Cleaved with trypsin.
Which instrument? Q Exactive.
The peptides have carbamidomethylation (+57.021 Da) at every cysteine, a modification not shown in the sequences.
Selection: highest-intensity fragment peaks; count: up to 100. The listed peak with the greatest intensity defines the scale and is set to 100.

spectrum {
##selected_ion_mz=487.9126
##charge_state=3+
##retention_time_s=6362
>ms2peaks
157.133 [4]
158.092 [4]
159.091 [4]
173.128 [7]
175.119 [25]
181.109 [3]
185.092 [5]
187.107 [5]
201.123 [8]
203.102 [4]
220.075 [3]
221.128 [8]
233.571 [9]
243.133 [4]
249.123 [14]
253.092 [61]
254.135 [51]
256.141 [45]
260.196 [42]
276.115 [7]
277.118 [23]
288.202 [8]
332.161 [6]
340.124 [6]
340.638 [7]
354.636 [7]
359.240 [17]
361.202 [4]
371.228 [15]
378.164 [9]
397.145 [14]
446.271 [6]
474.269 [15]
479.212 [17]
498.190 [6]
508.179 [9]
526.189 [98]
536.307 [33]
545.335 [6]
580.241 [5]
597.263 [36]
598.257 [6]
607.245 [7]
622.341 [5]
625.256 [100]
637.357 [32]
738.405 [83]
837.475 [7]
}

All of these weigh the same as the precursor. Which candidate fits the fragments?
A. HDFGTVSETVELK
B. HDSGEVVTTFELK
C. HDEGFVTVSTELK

B
The matched b and y ions number 2 for A, 10 for B and 2 for C.

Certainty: near certain
Labelled peaks: 173.128 = internal VT-CO, 185.092 = internal TT-H2O, 201.123 = internal VT, 203.102 = internal TT, 221.128 = internal TF-CO, 243.133 = internal EL, 249.123 = internal TF, 253.092 = b2, 260.196 = y2, 277.118 = internal FE, 340.124 = b3, 371.228 = y3-H2O, 378.164 = internal TFE, 397.145 = b4, 479.212 = internal TTFE, 498.190 = a5, 508.179 = b5-H2O, 526.189 = b5, 536.307 = y4, 597.263 = a6, 607.245 = b6-H2O, 625.256 = b6, 637.357 = y5, 738.405 = y6, 837.475 = y7